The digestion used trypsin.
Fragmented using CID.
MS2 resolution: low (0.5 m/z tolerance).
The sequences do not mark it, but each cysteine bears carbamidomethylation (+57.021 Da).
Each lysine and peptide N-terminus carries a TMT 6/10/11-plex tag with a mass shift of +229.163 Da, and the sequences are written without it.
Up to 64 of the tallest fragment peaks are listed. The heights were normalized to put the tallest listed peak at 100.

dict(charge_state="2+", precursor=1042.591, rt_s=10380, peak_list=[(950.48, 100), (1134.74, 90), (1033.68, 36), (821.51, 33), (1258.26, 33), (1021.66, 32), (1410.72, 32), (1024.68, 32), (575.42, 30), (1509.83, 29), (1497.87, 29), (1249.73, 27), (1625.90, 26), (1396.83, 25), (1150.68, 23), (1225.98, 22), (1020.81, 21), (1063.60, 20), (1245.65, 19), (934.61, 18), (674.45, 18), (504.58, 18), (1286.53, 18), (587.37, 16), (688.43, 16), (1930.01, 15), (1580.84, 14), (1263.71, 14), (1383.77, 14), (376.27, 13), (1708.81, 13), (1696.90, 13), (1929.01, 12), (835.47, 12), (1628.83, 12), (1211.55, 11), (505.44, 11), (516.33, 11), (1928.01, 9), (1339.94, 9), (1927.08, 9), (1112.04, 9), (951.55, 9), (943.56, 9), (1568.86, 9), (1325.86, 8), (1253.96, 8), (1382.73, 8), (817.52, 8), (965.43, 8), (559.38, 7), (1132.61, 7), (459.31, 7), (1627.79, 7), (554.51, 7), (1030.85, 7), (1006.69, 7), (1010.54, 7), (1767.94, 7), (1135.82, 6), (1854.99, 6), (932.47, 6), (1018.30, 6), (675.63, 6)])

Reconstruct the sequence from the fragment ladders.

The 2+ precursor at m/z 1042.591 corresponds to a neutral mass of 2083.167 Da.

y-ion ladder, read starting at the C-terminus, from H2O plus a proton (19.018):
y1 376.27: +357.25 = K(+229.16)
y3 575.42: +199.15 = a mass that would fit A + Q
y4 674.45: +99.03 = V
y5 821.51: +147.06 = F
y6 934.61: +113.10 = L/I
y7 1021.66: +87.05 = S
y8 1134.74: +113.08 = L/I
y9 1249.73: +114.99 = D
y10 1396.83: +147.10 = F
y11 1497.87: +101.04 = T
y12 1568.86: +70.99 = A
y13 1625.90: +57.04 = G
y14 1696.90: +71.00 = A
y15 1767.94: +71.04 = A
Going from the last y ion to the whole peptide (MH+): 316.23 = S with the terminal +229.16

b fragments, read from the N-terminus, starting with one proton (1.007):
b(n) 459.31: +458.30 = a mass that would fit D + N, or Q + T, after taking off the terminal +229.16
b(n) 516.33: +57.02 = G
b(n) 587.37: +71.04 = A
b(n) 688.43: +101.06 = T
b(n) 835.47: +147.04 = F
b(n) 950.48: +115.01 = D
b(n) 1063.60: +113.12 = L/I
b(n) 1150.68: +87.08 = S
b(n) 1263.71: +113.03 = L/I
b(n) 1410.72: +147.01 = F
b(n) 1509.83: +99.11 = V
b(n) 1580.84: +71.01 = A
b(n) 1708.81: +127.97 = Q
Gap from the last b ion to MH+ - H2O: 357.35 = K(+229.16)

Sequence matched: SAAGATFDLSLFVAQK (theoretical mass 2083.172 Da). Note that the steps do not separate L from I.

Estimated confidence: confident
Peak labels: y1 at 376.27; b3 at 459.31; b4 at 516.33; a5 at 559.38; y3 at 575.42; b5 at 587.37; y4 at 674.45; y4 iso1 at 675.63; b6 at 688.43; b7-H2O at 817.52; y5 at 821.51; b7 at 835.47; b8-H2O at 932.47; y6 at 934.61; b8 at 950.48; b8 iso1 at 951.55; y7 at 1021.66; p-H2O++ at 1033.68; b9 at 1063.60; b10-H2O at 1132.61; y8 at 1134.74; y8 iso1 at 1135.82; b10 at 1150.68; b11-H2O at 1245.65; y9 at 1249.73; b11 at 1263.71; a12 at 1382.73; y10 at 1396.83; b12 at 1410.72; y11 at 1497.87; b13 at 1509.83; y12 at 1568.86; b14 at 1580.84; y13 at 1625.90; y14 at 1696.90; b15 at 1708.81; y15 at 1767.94